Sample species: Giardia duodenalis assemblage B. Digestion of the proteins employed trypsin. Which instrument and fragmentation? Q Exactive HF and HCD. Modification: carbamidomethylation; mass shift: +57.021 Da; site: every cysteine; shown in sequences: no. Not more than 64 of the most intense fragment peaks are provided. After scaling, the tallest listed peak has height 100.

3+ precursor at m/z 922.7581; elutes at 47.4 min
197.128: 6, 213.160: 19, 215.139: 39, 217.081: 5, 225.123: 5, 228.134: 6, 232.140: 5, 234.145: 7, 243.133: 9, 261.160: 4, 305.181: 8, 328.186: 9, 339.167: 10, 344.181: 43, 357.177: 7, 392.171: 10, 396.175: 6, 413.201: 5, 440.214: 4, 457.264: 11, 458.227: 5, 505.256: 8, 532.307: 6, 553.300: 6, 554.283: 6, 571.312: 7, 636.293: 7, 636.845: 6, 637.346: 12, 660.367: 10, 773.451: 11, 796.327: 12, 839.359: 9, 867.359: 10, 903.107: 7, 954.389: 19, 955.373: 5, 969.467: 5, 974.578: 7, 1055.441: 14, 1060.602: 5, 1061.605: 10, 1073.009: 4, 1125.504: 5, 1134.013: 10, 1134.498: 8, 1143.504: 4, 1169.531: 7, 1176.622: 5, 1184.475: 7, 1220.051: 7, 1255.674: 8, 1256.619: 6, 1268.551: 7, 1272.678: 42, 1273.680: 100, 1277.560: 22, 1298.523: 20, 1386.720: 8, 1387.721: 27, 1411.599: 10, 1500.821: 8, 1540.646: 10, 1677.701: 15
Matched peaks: 232.14 y_2, 392.17 y_3, 505.26 y_4, 636.29 y_5, 796.33 y_6, 867.36 y_7, 954.39 y_8, 1055.44 y_9, 1184.48 y_10, 1298.52 y_11, 1411.60 y_12, 1540.65 y_13, 1677.70 y_14, 839.36 y_14(2+), 1134.01 y_19(2+), 1169.53 y_20(2+), 1220.05 y_21(2+), 1277.56 y_22(2+), 213.16 b_2, 328.19 b_3, 1125.50 y_19-NH3(2+), 1268.55 y_22-H2O(2+), 339.17 EIN-H2O internal, 357.18 EIN internal, 458.23 INET internal
Candidates, best first:
1. LVDTANNTFIHEINETSACMICGR | 0.99
Mods: only the fixed ones; Molecular formula: C114H184N34O40S3; Calculated mass: 2765.2571 Da; Precursor error: -1.7 ppm; Cleavages seen: 17 of 23; Order not fixed by the main ion series: L1-V2, N6-I10, G23-R24
Likely also present: TLELNPDSSIIQNLASK [z=2] - 215.14 b_2, 234.15 y_2, 305.18 y_3, 344.18 b_3, 457.26 b_4, 532.31 y_5, 660.37 y_6, 773.45 y_7, 1060.60 y_10, 1272.68 y_12, 1386.72 y_13